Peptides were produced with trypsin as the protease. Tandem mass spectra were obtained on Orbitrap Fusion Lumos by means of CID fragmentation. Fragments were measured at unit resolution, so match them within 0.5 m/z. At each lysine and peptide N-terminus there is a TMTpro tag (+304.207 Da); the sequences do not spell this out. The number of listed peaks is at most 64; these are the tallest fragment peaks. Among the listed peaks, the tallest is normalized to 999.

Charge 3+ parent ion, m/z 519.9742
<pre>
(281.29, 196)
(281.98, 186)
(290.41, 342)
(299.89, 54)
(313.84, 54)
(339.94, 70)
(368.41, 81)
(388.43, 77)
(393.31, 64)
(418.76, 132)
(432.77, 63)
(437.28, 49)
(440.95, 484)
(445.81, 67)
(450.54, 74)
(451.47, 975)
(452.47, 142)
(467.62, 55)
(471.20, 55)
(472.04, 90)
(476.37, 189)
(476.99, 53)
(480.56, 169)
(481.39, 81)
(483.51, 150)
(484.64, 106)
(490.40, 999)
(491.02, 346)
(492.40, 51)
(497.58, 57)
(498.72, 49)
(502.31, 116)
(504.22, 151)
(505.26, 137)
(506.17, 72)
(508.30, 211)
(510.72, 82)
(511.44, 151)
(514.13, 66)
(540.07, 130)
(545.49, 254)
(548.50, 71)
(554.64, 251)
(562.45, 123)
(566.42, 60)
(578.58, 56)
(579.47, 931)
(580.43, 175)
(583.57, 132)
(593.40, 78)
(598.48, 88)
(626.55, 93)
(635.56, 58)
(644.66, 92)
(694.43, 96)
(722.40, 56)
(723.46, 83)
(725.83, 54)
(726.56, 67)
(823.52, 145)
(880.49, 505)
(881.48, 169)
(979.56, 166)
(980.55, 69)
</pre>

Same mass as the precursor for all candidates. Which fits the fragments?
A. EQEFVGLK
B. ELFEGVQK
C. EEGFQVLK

Answer B: ELFEGVQK. The b and y ion matches total 3 for A, 12 for B and 3 for C.

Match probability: 99%
Matched peaks: 290.41 y2^2+, 339.94 y3^2+, 368.41 y4^2+, 432.77 y5^2+, 440.95 b5^2+, 451.47 y1, 452.47 y1 iso1, 490.40 b6^2+, 545.49 b7-H2O^2+, 562.45 y2-NH3, 579.47 y2, 580.43 y2 iso1, 694.43 b3, 823.52 b4, 880.49 b5, 881.48 b5 iso1, 979.56 b6, 980.55 b6 iso1